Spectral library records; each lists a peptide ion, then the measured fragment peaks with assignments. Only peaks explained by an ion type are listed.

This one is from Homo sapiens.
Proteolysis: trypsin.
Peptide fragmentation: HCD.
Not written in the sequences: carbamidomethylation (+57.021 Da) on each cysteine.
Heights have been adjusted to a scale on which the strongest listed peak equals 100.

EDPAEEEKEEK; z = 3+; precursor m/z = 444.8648
• 102.055 → 23 "a1";
• 129.102 → 46 "y1-H2O";
• 130.086 → 18 "y1-NH3";
• 141.102 → 36 "int PA-CO";
• 147.113 → 22 "y1";
• 169.097 → 30 "int PA";
• 173.092 → 16 "int AE-CO";
• 201.087 → 13 "int AE";
• 213.087 → 2 "int DP";
• 217.082 → 17 "a2";
• 227.066 → 33 "b2-H2O";
• 241.082 → 3 "int EE-H2O";
• 245.077 → 10 "b2";
• 258.145 → 17 "y2-H2O";
• 259.093 → 6 "int EE";
• 276.155 → 15 "y2";
• 298.139 → 13 "int PAE";
• 322.665 → 9 "y5-H2O^2+";
• 324.119 → 8 "b3-H2O";
• 331.670 → 9 "y5^2+";
• 363.508 → 100 "y9^3+";
• 387.187 → 25 "y3-H2O";
• 396.190 → 3 "y6^2+";
• 405.195 → 4 "y3";
• 427.182 → 10 "int PAEE";
• 451.707 → 15 "y7-H2O^2+";
• 460.712 → 11 "y7^2+";
• 496.232 → 33 "y8^2+";
• 516.229 → 2 "int EEEK";
• 533.296 → 3 "y4";
• 535.753 → 7 "y9-H2O^2+";
• 544.759 → 58 "y9^2+";
• 602.266 → 3 "y10^2+";
• 662.335 → 4 "y5";
• 791.378 → 13 "y6";
• 902.405 → 3 "y7-H2O";
• 920.417 → 15 "y7";
• 991.467 → 12 "y8"
Estimated probability: 99%

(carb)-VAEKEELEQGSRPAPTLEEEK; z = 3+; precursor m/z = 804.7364
• 258.144 → 10 "y2-H2O";
• 276.154 → 14 "y2";
• 387.185 → 13 "y3-H2O";
• 534.243 → 12 "y4";
• 657.334 → 34 "y12^2+";
• 712.854 → 11 "y13-NH3^2+";
• 721.365 → 56 "y13^2+";
• 776.893 → 10 "y14-H2O^2+";
• 777.396 → 11 "y14-H2O^2+ iso1";
• 784.386 → 28 "b14^2+";
• 785.886 → 55 "y14^2+";
• 842.430 → 51 "b7";
• 845.425 → 28 "y7";
• 897.953 → 14 "y16-H2O^2+";
• 898.440 → 30 "y8-H2O";
• 906.949 → 91 "y16^2+";
• 962.454 → 11 "y17-H2O^2+";
• 962.973 → 13 "y17-NH3^2+";
• 971.470 → 100 "b8";
• 1013.512 → 10 "y9";
• 1035.520 → 48 "y18^2+";
• 1091.533 → 15 "y19-NH3^2+";
• 1100.043 → 10 "y19^2+";
• 1313.682 → 9 "y12"
Estimated probability: 99%